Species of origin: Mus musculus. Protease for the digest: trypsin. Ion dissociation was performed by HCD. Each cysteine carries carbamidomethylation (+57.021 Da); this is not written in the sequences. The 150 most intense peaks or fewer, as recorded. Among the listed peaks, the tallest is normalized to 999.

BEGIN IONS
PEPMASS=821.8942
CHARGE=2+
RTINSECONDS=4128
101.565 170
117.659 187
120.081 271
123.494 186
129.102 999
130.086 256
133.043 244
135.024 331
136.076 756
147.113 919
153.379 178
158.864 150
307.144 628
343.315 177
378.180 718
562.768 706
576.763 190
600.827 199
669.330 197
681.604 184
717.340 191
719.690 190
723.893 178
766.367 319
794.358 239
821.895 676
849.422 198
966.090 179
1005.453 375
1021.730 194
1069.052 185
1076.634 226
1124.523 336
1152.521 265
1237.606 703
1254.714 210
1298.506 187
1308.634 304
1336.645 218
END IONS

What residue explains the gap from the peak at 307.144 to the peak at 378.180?
Gap: 71.036 | Match: alanine (A) | Residue mass: 71.037

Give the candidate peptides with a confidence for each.
CKRDSFPNFLACK (99%)

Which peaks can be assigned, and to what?
120.08 (imm(F)), 129.10 (y1-H2O+), 130.09 (y1-NH3+), 133.04 (a1+), 147.11 (y1+), 307.14 (y2+), 378.18 (y3+), 576.76 (b9++), 766.37 (a6+), 794.36 (b6+), 821.90 (precursor++), 849.42 (y7+), 1005.45 (b8+), 1124.52 (a9+), 1152.52 (b9+), 1336.65 (b11+)

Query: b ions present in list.
b6, b8, b9 and b11.

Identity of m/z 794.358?
What appears at m/z 794.358 is b6+, namely the first 6 residues (CKRDSF), charge 1+.

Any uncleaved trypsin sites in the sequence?
n = 2; after K2 and R3.

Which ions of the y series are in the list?
y1, y2, y3 and y7.